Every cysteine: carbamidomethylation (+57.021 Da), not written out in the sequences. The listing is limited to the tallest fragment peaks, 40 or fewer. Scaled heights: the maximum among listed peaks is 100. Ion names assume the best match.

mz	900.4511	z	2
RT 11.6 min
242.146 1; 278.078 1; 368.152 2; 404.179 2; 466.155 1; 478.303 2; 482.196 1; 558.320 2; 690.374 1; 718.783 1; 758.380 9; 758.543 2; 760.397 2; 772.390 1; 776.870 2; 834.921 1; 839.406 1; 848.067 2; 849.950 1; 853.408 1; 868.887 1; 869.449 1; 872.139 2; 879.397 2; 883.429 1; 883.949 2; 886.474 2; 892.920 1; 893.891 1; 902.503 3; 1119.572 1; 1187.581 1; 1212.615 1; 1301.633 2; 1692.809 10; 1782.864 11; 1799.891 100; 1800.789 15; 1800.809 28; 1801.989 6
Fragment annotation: y4 (404.18); y7 (758.38); y14++ (772.39); y16-NH3++ (834.92); y8-NH3 (869.45); y8 (886.47); y12 (1301.63); precursor (1799.89)
First choice: NAAIENDSVKPTRPSSN
Confidence in the match: 0.90
Modifications: none
Chemical formula: C73H122N24O29
Intensity explained: 51%
Neutral mass: 1798.888 Da
Order not shown by the fragments: N1-A3, I4-E5, N6-V9, P11-R13, P14-N17

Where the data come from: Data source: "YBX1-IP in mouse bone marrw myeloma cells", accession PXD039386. Organism(s): Mus musculus. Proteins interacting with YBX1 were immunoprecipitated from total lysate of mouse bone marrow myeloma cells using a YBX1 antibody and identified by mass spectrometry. Sample conditions: material: bone marrow myeloma cells; treatment: immunoprecipitation with anti-YBX1 antibody; extract: YBX1 immunoprecipitate, in-gel trypsin digest. Digestion enzyme: trypsin. Fragmentation by CID; spectra measured on Q Exactive HF.